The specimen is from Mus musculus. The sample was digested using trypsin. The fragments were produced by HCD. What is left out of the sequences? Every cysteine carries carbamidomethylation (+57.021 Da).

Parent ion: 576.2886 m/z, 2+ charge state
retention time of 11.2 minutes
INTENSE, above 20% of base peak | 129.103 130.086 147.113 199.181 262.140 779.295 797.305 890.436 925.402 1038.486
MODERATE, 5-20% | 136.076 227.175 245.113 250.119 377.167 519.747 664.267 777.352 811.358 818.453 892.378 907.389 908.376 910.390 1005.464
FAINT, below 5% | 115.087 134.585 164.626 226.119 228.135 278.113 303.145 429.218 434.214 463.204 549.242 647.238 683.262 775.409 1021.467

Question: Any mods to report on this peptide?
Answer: No, nothing to report.

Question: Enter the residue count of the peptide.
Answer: 9 amino acid residues.

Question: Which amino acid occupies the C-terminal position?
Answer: Lysine, written K.

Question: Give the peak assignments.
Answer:
147.11: y1 +K
262.14: y2 +D
377.17: y3 +D
811.36: y6 +YRD
925.40: y7 +N
463.20: y7^2+
1038.49: y8 +I
519.75: y8^2+
227.18: b2 +II
775.41: b6
890.44: b7 +D
1005.46: b8 +D
129.10: y1-18
130.09: y1-17
245.11: y2-17
907.39: y7-18
908.38: y7-17
1021.47: y8-17
199.18: a2
228.14: int. IN
250.12: int. NY-28
278.11: int. NY
434.21: int. NYR
549.24: int. NYRD
136.08: imm(Y)

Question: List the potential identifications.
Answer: IINYRDDDK
Est. probability: 99%
Runners-up: none